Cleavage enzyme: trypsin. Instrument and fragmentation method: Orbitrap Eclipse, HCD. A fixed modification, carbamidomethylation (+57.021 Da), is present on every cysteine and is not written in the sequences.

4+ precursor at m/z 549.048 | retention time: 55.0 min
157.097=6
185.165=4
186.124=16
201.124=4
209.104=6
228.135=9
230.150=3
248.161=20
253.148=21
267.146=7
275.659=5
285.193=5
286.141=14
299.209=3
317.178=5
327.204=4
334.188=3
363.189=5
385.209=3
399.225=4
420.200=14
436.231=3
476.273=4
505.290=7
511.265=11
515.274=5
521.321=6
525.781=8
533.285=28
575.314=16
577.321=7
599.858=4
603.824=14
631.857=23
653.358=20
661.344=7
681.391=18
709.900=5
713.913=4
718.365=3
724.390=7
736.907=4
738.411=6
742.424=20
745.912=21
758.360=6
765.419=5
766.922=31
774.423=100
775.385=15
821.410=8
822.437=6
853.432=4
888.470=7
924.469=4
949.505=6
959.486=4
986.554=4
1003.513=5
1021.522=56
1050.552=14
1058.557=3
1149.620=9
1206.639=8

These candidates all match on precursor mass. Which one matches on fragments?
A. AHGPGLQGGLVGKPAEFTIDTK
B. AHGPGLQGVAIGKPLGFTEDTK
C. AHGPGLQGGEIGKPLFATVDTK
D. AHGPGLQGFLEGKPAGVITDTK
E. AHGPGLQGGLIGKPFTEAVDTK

Option A.

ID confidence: 0.99
Peak assignments: 157.097 is int. VG | 186.124 is int. GK | 209.104 is b2 | 228.135 is int. GGL | 230.150 is y2-H2O | 248.161 is y2 | 267.146 is b6++ | 285.193 is int. VGK | 327.204 is int. GGLV | 363.189 is y3 | 420.200 is b5 | 436.231 is b10-NH3++ | 476.273 is y4 | 505.290 is a6 | 511.265 is y9++ | 515.274 is b6-H2O | 533.285 is b6 | 575.314 is y10++ | 577.321 is y5 | 603.824 is y11++ | 653.358 is y12++ | 661.344 is b7 | 709.900 is y13++ | 718.365 is b8 | 724.390 is y6 | 738.411 is y14++ | 758.360 is b9-NH3 | 766.922 is y15++ | 775.385 is b9 | 822.437 is y16-NH3++ | 853.432 is y7 | 888.470 is b10 | 924.469 is y8 | 1003.513 is y9-H2O | 1021.522 is y9 | 1149.620 is y10 | 1206.639 is y11